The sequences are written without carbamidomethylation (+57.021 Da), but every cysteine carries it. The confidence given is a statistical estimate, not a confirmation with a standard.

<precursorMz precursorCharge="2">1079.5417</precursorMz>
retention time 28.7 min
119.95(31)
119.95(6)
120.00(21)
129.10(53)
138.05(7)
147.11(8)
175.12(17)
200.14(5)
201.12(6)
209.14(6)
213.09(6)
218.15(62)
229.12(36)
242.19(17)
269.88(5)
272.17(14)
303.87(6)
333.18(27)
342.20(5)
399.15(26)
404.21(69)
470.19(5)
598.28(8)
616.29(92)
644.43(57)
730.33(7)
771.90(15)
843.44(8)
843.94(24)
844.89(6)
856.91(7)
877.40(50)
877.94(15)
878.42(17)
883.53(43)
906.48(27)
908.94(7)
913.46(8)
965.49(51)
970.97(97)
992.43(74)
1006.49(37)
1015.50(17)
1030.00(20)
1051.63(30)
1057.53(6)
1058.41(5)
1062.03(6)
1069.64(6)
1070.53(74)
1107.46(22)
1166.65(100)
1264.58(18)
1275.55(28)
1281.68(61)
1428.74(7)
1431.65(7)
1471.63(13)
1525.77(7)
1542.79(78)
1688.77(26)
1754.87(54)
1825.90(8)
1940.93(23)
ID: VELKGTVRPAN[Deamidated]DFNPDADAK
Conf.: 0.99
Not ruled out: none
Formula: C93H148N26O33
Monoisotopic mass: 2157.0702 Da
Explained intensity: 81%
Bonds covered: 15 of 19
Source protein: Annexin A6 (ANXA6, P08133)
Position in protein: 351-370
Protein's organism: Homo sapiens
Observed mass: 2157.069 Da
Order taken from the database: G5-V7, P9-A10, P15-D16
Annotated peaks:
* 129.10 = y1-H2O
* 147.11 = y1
* 200.14 = y2-H2O
* 201.12 = a2
* 213.09 = internal PD
* 218.15 = y2
* 229.12 = b2
* 242.19 = internal LK
* 333.18 = y3
* 342.20 = b3
* 399.15 = internal PAN[Deamidated]D
* 404.21 = y4
* 470.19 = internal PDADA
* 598.28 = y6-H2O
* 616.29 = y6
* 730.33 = y7
* 771.90 = b14++
* 844.89 = y16++
* 877.40 = y8
* 877.94 = b16++
* 883.53 = b8
* 908.94 = y17++
* 913.46 = b17++
* 965.49 = y18++
* 970.97 = b18++
* 992.43 = y9
* 1006.49 = b19++
* 1030.00 = y19++
* 1051.63 = b10
* 1070.53 = precursor-H2O++
* 1107.46 = y10
* 1166.65 = b11
* 1275.55 = y12
* 1281.68 = b12
* 1428.74 = b13
* 1431.65 = y13
* 1525.77 = b14-NH3
* 1542.79 = b14
* 1688.77 = y16
* 1754.87 = b16
* 1825.90 = b17
* 1940.93 = b18

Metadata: Organism of origin: Homo sapiens. Deep label-free proteomics of cardiac biopsies taken during mitral valve surgery from patients with mitral valve regurgitation and dilated left atrium but no atrial fibrillation, comparing right atrium, left atrium and left ventricle. These runs cover only right atrial biopsies from three individuals, each pre-fractionated into 12 high-pH fractions. Sample conditions: material: right atrium biopsy; clinical group: mitral valve regurgitation; fraction: 10. Peptides were produced with trypsin as the protease. Setup: Q Exactive, HCD.